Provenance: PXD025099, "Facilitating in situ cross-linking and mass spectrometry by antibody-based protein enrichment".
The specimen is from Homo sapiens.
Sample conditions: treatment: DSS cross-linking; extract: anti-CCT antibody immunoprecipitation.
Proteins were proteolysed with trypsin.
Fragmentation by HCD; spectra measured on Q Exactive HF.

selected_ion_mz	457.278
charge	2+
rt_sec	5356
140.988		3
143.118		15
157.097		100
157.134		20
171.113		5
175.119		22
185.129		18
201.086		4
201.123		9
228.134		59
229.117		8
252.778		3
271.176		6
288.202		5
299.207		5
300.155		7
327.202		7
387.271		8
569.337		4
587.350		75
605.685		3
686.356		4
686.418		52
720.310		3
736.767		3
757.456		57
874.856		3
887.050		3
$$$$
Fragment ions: 175.119 y_1+, 288.202 y_2+, 387.271 y_3+, 587.350 y_5+, 686.418 y_6+, 757.456 y_7+, 157.097 b_1+, 228.134 b_2+, 327.202 b_3+, 271.176 y_2-NH3+, 569.337 y_5-H2O+, 299.207 a_3+, 143.118 int(AV-CO), 171.113 int(AV), 201.086 int(EA), 201.123 int(VE-CO), 229.117 int(VE), 300.155 int(AVE)
Best hit: [+43.0058]-LAVEAVLR
Chance of being right: 90%
Next best: none
Chemical formula: C40H72N12O12; Monoisotopic mass: 912.5393 Da; Order not fixed by the main ion series: E4-A5